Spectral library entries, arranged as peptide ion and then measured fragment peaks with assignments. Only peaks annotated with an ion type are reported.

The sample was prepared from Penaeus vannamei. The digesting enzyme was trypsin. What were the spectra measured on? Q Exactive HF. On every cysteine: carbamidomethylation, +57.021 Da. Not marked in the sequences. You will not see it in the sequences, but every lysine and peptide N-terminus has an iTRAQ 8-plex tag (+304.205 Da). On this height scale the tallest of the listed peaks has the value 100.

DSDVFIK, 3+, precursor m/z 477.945
305.208(25.4) "cleaved tag"
420.235(16.2) "b1+"
451.313(100.0) "y1+"
564.396(22.3) "y2+"
622.291(73.6) "b3+"
721.359(36.1) "b4+"
868.427(13.5) "b5+"
Probability correct: 95%

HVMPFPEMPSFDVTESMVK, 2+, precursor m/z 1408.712
110.071(4.9) "Imm-H"
227.102(6.0) "int PE"
245.128(2.4) "int PF"
358.141(6.0) "int PEM"
414.271(31.6) "a1+"
442.266(100.0) "b1+"
447.186(12.0) "int PSFD"
451.312(38.5) "y1+"
471.224(3.2) "int PFPE"
513.339(18.8) "a2+"
541.334(70.0) "b2+"
546.254(4.0) "int PSFDV"
550.380(11.2) "y2+"
602.264(3.4) "int PFPEM"
644.381(10.7) "a3+"
672.375(53.8) "b3+"
681.425(4.7) "y3+"
768.453(9.9) "y4+"
769.441(4.7) "b4+"
860.410(3.2) "b12++"
888.503(6.7) "a5+"
897.498(3.0) "y5+"
916.497(15.3) "b5+"
998.547(4.0) "y6+"
1097.615(5.3) "y7+"
1142.589(7.4) "b7+"
1273.630(10.4) "b8+"
1543.798(6.0) "y11+"
1719.814(3.3) "b12+"
1900.943(3.3) "y14+"
1901.923(3.6) "b14-H2O+"
2145.033(2.7) "y16+"
Probability correct: 99%

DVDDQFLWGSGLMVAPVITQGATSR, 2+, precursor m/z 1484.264
175.119(15.4) "y1+"
197.128(4.6) "int PV"
262.151(5.1) "y2+"
305.209(6.1) "cleaved tag"
363.198(6.9) "y3+"
420.236(100.0) "b1+"
434.235(4.8) "y4+"
519.304(24.1) "b2+"
619.316(9.9) "y6+"
634.331(64.8) "b3+"
720.366(28.2) "y7+"
731.345(5.9) "b4-H2O+"
749.359(88.2) "b4+"
833.447(18.6) "y8+"
877.417(48.5) "b5+"
996.489(22.6) "a6+"
1024.485(61.1) "b6+"
1029.568(69.5) "y10+"
1100.604(49.5) "y11+"
1109.572(9.3) "a7+"
1137.571(54.6) "b7+"
1199.677(17.3) "y12+"
1295.652(9.2) "a8+"
1323.648(17.6) "b8+"
1330.712(16.1) "y13+"
1380.672(10.5) "b9+"
1500.816(14.9) "y15+"
1524.723(5.6) "b11+"
1587.861(10.5) "y16+"
1637.812(7.4) "b12+"
1644.868(42.2) "y17+"
1768.833(5.8) "b13+"
1830.961(25.2) "y18+"
1867.901(5.7) "b14+"
1938.962(7.2) "b15+"
1944.047(10.0) "y19+"
2219.179(6.5) "y21+"
2334.204(4.8) "y22+"
Probability correct: 99%